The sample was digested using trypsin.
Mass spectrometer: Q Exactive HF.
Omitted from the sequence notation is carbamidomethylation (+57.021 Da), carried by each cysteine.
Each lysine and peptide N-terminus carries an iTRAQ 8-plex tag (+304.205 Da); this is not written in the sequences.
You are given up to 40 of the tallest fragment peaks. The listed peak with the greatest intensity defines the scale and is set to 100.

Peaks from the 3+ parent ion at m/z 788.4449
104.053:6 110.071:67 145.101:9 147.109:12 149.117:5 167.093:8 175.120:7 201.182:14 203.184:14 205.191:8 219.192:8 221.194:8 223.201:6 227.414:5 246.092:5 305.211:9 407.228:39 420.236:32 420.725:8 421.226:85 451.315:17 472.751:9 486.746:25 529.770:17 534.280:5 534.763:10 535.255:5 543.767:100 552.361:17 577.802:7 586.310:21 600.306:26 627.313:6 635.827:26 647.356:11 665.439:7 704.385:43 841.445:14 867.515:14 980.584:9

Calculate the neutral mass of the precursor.
A neutral mass of 2362.313 Da follows from (m/z − 1.00728) × 3.

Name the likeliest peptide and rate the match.
N(+0.98)GGLGHMNIALLSDLTK, confident, 99%

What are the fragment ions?
y1 at 451.315 | y2 at 552.361 | y3 at 665.439 | y5 at 867.515 | y6 at 980.584 | b1 at 420.236 | b3 at 534.280 | b4 at 647.356 | b5 at 704.385 | b6 at 841.445 | b6 2+ at 421.226 | b7 2+ at 486.746 | b8 2+ at 543.767 | b9 2+ at 600.306 | b10 2+ at 635.827 | b8-H2O 2+ at 534.763 | b8-NH3 2+ at 535.255 | b10-NH3 2+ at 627.313 | int(MN) at 246.092 | Imm-M at 104.053 | Imm-H at 110.071 | intact tag at 305.211

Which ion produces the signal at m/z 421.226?
m/z 421.226 corresponds to b6 2+, i.e. the first 6 residues (NGGLGH), charge 2+.